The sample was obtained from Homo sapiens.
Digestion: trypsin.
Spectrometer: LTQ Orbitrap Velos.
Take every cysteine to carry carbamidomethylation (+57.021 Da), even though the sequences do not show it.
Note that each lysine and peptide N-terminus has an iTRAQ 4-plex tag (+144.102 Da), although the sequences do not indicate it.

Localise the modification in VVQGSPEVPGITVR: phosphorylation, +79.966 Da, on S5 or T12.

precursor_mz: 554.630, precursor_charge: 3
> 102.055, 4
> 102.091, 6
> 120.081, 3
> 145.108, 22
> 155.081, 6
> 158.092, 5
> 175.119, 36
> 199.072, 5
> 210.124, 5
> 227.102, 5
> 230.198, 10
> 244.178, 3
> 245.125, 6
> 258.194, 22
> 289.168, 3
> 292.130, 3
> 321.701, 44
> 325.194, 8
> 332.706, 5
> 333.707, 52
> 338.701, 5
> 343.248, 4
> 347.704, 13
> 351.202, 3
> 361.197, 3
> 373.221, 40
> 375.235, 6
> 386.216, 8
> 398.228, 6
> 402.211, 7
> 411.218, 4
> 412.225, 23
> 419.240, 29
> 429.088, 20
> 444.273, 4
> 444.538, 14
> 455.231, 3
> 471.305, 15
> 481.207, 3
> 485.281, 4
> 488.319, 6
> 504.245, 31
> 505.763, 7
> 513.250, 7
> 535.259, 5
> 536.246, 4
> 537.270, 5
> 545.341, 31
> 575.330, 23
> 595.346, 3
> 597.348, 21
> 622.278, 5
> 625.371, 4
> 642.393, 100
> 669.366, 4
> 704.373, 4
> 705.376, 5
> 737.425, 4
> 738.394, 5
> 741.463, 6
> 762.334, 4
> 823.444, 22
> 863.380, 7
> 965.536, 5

Take y6^2 at 321.701, y5 at 545.341 and y6 at 642.393: this evidence fits S5 and not T12. The residue carrying it is S5: VVQGS(ph)PEVPGITVR.

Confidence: very strong, 99%
Assignments: 102.06 [imm. E]; 145.11 [tag ion]; 158.09 [y1-NH3]; 175.12 [y1]; 244.18 [b1]; 321.70 [y6^2]; 343.25 [b2]; 375.24 [y3]; 471.31 [b3]; 488.32 [y4]; 545.34 [y5]; 597.35 [b5-H3PO4]; 625.37 [y6-NH3]; 642.39 [y6]; 741.46 [y7]; 823.44 [b7-H3PO4]